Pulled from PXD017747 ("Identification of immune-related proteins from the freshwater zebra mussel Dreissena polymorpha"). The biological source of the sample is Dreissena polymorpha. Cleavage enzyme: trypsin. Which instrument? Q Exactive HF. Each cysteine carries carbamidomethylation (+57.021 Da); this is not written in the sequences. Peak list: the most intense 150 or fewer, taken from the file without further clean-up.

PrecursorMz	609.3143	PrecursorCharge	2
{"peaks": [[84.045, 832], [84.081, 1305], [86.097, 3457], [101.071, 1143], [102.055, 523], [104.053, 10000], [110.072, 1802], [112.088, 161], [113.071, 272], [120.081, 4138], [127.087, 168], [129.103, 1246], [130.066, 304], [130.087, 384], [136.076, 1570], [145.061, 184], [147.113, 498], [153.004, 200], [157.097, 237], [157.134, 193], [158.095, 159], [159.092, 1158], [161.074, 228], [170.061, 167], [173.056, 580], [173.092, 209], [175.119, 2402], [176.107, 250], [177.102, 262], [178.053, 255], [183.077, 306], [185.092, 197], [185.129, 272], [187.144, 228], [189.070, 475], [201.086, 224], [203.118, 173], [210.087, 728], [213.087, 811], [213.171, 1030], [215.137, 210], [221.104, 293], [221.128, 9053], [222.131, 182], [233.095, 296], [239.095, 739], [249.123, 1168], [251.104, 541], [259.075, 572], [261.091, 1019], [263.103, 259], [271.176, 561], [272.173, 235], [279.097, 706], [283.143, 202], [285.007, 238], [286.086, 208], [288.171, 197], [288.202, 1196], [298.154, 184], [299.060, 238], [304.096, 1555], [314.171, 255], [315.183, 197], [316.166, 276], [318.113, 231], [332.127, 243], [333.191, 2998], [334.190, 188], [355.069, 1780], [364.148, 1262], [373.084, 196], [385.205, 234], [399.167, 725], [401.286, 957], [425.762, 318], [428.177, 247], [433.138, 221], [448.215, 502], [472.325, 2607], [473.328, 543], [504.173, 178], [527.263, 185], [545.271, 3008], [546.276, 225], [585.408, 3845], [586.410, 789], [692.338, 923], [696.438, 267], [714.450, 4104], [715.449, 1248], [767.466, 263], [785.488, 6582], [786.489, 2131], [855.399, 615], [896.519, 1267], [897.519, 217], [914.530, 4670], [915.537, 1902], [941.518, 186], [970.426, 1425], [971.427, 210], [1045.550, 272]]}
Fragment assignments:
mz,ion
175.119,y1 +R
288.202,y2 +L
401.286,y3 +L
472.325,y4 +A
585.408,y5 +I
714.450,y6 +E
785.488,y7 +A
914.530,y8 +E
173.056,b2 +DG
304.096,b3 +M
433.138,b4 +E
504.173,b5 +A
158.095,y1-NH3
271.176,y2-NH3
696.438,y6-H2O
896.519,y8-H2O
286.086,b3-H2O
145.061,a2
157.134,internal-IA-CO
161.074,internal-GM-CO
173.092,internal-EA-CO
183.077,internal-EA-H2O
185.129,internal-IA
189.070,internal-GM
201.086,internal-EA
233.095,internal-ME-CO
261.091,internal-ME
314.171,internal-AEI
318.113,internal-GME
332.127,internal-MEA
385.205,internal-AEIA
84.045,immonium E-H2O
86.097,immonium L/I
102.055,immonium E
104.053,immonium M
112.088,immonium R-NH3
473.328,y4 M+1
586.410,y5 M+1
715.449,y6 M+1
786.489,y7 M+1
897.519,y8-H2O M+1
915.537,y8 M+1
Likeliest peptide: DGMEAEIALLR, 99%
Modifications: none | Chemical formula: C51H88N14O18S | Calculated monoisotopic mass: 1216.6122 Da | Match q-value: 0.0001 | Species: Dreissena polymorpha | Precursor neutral mass: 1216.614 Da | Order taken from the database: D1-G2
Apparently also in the isolation window: TFDYFPDWK/2 at m/z 609.78, with y1 147.113, b2 249.123, y2 333.191, b3 364.148, y3 448.215, y4 545.271, y5 692.338, y6 855.399, y7 970.426